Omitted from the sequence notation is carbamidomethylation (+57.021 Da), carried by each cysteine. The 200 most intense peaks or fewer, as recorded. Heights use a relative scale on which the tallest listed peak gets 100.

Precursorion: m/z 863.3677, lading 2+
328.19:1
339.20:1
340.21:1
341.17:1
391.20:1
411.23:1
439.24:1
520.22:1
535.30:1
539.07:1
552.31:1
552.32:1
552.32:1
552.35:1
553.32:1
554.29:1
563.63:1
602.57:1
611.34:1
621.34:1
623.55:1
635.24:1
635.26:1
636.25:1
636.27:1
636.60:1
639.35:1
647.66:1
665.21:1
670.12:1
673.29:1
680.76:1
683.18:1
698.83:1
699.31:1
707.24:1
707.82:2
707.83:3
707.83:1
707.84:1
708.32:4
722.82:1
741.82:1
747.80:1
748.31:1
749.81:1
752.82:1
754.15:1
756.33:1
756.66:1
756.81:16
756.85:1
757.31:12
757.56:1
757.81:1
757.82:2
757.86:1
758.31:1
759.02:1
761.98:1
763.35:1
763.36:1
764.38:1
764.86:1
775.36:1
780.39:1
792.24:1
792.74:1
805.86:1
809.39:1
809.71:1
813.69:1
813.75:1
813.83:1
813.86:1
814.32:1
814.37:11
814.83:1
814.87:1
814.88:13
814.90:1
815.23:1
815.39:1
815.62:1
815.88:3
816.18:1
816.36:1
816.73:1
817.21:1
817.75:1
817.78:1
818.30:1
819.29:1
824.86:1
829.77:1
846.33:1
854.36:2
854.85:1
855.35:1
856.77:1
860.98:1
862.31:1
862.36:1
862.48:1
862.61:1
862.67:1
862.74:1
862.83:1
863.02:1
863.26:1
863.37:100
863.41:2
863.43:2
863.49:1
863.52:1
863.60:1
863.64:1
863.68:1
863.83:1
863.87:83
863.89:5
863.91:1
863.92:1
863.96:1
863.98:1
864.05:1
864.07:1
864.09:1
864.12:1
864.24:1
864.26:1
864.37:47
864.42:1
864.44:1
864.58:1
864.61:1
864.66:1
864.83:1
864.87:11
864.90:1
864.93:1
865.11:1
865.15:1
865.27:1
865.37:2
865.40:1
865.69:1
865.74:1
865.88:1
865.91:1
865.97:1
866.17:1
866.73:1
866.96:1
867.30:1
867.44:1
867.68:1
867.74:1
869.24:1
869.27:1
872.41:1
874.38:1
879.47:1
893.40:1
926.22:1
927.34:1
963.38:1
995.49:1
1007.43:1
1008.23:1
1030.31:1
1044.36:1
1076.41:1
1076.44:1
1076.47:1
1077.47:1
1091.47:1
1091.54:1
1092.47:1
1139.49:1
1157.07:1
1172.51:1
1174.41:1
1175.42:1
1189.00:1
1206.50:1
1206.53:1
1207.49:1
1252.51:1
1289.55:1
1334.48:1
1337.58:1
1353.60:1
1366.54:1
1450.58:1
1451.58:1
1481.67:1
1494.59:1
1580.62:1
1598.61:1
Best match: VNPQIS[Phospho]DEKDEDEK (99%)
Mods: phosphorylation on S6
Precursor mass error: +3.8 ppm
Matched intensity: 43%
Bond coverage: 9 of 13
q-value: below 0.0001
Protein match: DNA (cytosine-5)-methyltransferase 1 (DNMT1, P26358)
Species: Homo sapiens
Precursor neutral mass: 1724.721 Da
Explained peaks: a4 411.23 | b4 439.24 | y4 520.22 | b5-NH3 535.30 | b5 552.32 | b6-H3PO4 621.34 | y10-H2O^2+ 635.24 | y5 635.26 | y12-H3PO4^2+ 707.82 | y12-H2O^2+ 747.80 | y12^2+ 756.81 | y12^2+ iso1 757.31 | y12^2+ iso2 757.81 | y12^2+ iso2 757.82 | y12^2+ iso3 758.31 | y6 763.35 | y13-H3PO4^2+ 764.86 | y13^2+ 813.83 | y13^2+ iso1 814.32 | p-H3PO4^2+ 814.37 | p-H3PO4^2+ iso1 814.88 | p-H2O^2+ 854.36 | p^2+ 863.37 | y7-H2O 874.38 | b8 963.38 | y8 1007.43 | y9-H3PO4 1076.44 | b9 1091.47 | b9 iso1 1092.47 | y9 1174.41 | y9 iso1 1175.42 | b10 1206.50 | b12 1450.58 | b12 iso1 1451.58 | b13-H3PO4 1481.67 | y12-H2O 1494.59

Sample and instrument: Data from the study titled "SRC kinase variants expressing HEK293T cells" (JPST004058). Sample species: Homo sapiens. Recorded for this sample: strain: HEK293T; material: cell lysate; extract: TiO2 phosphopeptide enrichment; genotype: GFP only (control). Digestion was done with trypsin.